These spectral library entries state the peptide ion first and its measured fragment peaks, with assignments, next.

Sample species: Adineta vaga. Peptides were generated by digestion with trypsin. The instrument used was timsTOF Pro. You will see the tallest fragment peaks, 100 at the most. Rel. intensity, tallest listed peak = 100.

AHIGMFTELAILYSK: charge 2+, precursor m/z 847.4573
209.107, 2 = b2
322.187, 5 = b3
379.212, 2 = b4
380.196, 1
397.207, 2 = y3
434.252, 1
482.255, 1 = a5
487.257, 1
496.234, 1
510.251, 5 = b5
510.270, 1
510.290, 4 = y4
515.253, 1
518.245, 2
536.266, 2 = b10^2
623.378, 5 = y5
626.352, 1
631.333, 3
657.313, 4 = b6
657.872, 1
658.366, 2
679.313, 1
694.411, 5 = y6
695.431, 1
716.392, 1
720.371, 1
721.368, 2
726.410, 1
728.411, 2
758.366, 2 = b7
788.927, 2
807.500, 3 = y7
830.436, 3
849.946, 2
863.439, 3
887.417, 2 = b8
922.442, 3
947.493, 4
972.489, 2
977.535, 1
1000.495, 3 = b9
1037.584, 3 = y9
1057.592, 1
1060.574, 3
1071.527, 2 = b10
1072.523, 4
1184.615, 2 = b11
1185.626, 3 = b11 isotope
1185.660, 2
1237.673, 1
1297.703, 1 = b12
1372.719, 7 = y12
1485.799, 5 = y13
1622.861, 6 = y14
1674.893, 4
1678.924, 6
1679.769, 2
1692.732, 2
1693.899, 100 = prec
1695.782, 3
1696.817, 8
2228.192, 2
3387.960, 2
5000.000, 8
P(correct): 99%

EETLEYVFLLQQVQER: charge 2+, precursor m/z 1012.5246
243.132, 7
245.128, 5
261.159, 6 = FL internal
314.120, 5
327.249, 5
330.181, 5
342.121, 8
360.140, 14 = b3
372.184, 5
377.206, 6
406.201, 5 = LEY internal
426.234, 6
432.222, 17 = y3
437.208, 6
445.234, 6
448.247, 4
473.223, 16 = b4
501.223, 4
508.261, 4
514.225, 5
531.292, 22 = y4
557.236, 4
558.323, 5
561.338, 5
573.283, 7
574.271, 6 = a5
580.315, 5
584.259, 46 = b5-H2O
602.271, 22 = b5
632.828, 7
636.298, 9
644.338, 5
648.344, 5
651.330, 5
652.338, 6
657.370, 5
659.349, 32 = y5
661.360, 5
701.338, 5
702.288, 7
704.304, 5
709.359, 5
711.884, 6 = y11^2
718.348, 7
733.389, 5
733.415, 5
736.351, 7
737.352, 9
737.443, 7
743.415, 5
747.314, 10 = b6-H2O
750.341, 5
751.310, 8
761.432, 6
765.323, 7 = b6
765.346, 6
766.323, 10
771.339, 5
771.387, 9
775.377, 6
787.368, 6
787.408, 39 = y6
815.382, 5
819.429, 6
825.368, 6
833.412, 6
833.453, 6
835.503, 5
844.421, 5
846.390, 19 = b7-H2O
864.396, 26 = b7
892.507, 7
900.494, 88 = y7
903.350, 5
924.482, 5
926.964, 4
932.456, 5
993.460, 7 = b8-H2O
995.522, 5
999.993, 6
1004.998, 5
1005.420, 7
1014.266, 7
1015.014, 6
1015.525, 18
1124.549, 24 = b9
1135.619, 11
1143.609, 6 = y9-NH3
1144.621, 8 = y9-NH3 isotope
1160.609, 6
1160.645, 61 = y9
1161.670, 12
1237.638, 17 = b10
1259.728, 5 = y10
1260.715, 7
1331.699, 5
1422.779, 14 = y11
1552.843, 6
2025.051, 100
5000.000, 14
P(correct): 99%

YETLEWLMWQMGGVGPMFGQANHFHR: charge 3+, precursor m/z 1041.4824
293.114, 4 = b2
350.131, 1
376.152, 4 = b3-H2O
394.160, 4 = b3
399.173, 1
459.248, 2 = y3
461.240, 2
479.252, 1 = a4
489.238, 5 = b4-H2O
507.249, 3 = b4
511.248, 1
608.294, 2 = a5
618.279, 4 = b5-H2O
636.286, 6 = b5
671.318, 1 = y11^2
671.816, 2
675.314, 1
676.304, 1
691.275, 1
693.312, 1 = y5-NH3
774.384, 1
781.385, 2 = y6
795.375, 2
804.355, 4 = b6-H2O
822.370, 8 = b6
908.445, 1
917.430, 2 = b7-H2O
937.452, 2
966.458, 1 = y8
1014.003, 1
1021.491, 1
1029.795, 1
1037.157, 1
1038.509, 1
1043.132, 6
1067.485, 1
1113.500, 1
1396.653, 2
1398.647, 12 = y12
1497.710, 2 = y13
1554.743, 3 = y14
1611.753, 8 = y15
1742.798, 11 = y16
1853.830, 2 = y17-NH3
1870.875, 10 = y17
2038.912, 1
2056.934, 25 = y18
2081.423, 4
2086.034, 7
2171.930, 1
2187.977, 26 = y19
2188.065, 2
2301.071, 20 = y20
2487.131, 18 = y21
2599.167, 2 = y22-NH3
2616.180, 28 = y22
2729.268, 5 = y23
2816.314, 1
2830.316, 18 = y24
3104.418, 10
3122.422, 100 = prec
3122.584, 5
3126.077, 2
4136.795, 5
4142.917, 5
5000.000, 42
P(correct): 99%